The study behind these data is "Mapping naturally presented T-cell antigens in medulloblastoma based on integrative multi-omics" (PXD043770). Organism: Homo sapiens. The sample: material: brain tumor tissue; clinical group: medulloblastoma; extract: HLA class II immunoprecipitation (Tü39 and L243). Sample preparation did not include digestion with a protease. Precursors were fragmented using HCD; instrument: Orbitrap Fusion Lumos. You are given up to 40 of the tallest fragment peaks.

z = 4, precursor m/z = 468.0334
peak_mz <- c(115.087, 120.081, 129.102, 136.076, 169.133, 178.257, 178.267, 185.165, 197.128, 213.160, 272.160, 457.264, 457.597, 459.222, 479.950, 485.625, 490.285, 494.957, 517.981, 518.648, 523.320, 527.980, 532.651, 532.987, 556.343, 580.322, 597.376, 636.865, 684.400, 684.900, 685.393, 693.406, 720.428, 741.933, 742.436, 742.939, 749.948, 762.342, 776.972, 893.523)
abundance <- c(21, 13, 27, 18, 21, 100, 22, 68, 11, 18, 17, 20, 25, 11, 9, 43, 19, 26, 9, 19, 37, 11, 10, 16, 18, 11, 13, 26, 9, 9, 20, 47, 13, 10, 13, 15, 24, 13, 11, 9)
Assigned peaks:
a2	185.165
b2	213.160
imm Y	136.076
y3	272.160
b12^2	742.939
imm F	120.081
b7	893.523
Assignment: VLYRIFTVNHKLLPVG
Confidence: probable, 90%
Formula: C90H145N23O20
Precursor mass error: +0.5 ppm
Bonds covered: 4 of 15
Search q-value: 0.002
Protein: Complement C3 (C3, P01024)
Residues: 145-160
Taxon: Homo sapiens